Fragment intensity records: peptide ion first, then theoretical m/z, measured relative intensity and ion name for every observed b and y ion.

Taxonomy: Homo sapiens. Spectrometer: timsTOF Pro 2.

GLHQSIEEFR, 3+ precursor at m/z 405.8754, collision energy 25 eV
308.172 60.9 [b3]
322.187 67.6 [y2]
436.230 50.5 [b4]
451.230 61.9 [y3]
523.257 52.4 [y8++]
523.262 84.8 [b5]
580.273 100.0 [y4]
636.346 40.0 [b6]

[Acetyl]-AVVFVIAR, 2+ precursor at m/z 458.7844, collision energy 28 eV
213.123 16.9 [b2]
246.156 100.0 [y2]
359.240 90.8 [y3]
459.260 56.9 [b4]
704.445 52.3 [y6]

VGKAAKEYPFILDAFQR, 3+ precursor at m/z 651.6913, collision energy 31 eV
356.229 61.6 [b4]
375.201 25.9 [y6++]
424.237 63.4 [b8++]
427.266 8.9 [b5]
450.246 38.4 [y3]
521.283 38.4 [y4]
546.298 84.8 [b10++]
553.803 84.8 [y9++]
602.840 51.8 [b11++]
635.335 26.8 [y10++]
636.310 100.0 [y5]
659.382 54.4 [b12++]
684.404 37.5 [b7]
749.394 56.2 [y6]
752.414 50.9 [b14++]
825.948 9.8 [b15++]
847.467 25.0 [b8]
862.478 30.3 [y7]
898.988 60.7 [y15++]
944.520 47.3 [b9]
1009.547 48.2 [y8]
1091.588 29.5 [b10]
1106.599 33.9 [y9]
1204.672 9.8 [b11]
1269.663 21.4 [y10]
1398.705 9.8 [y11]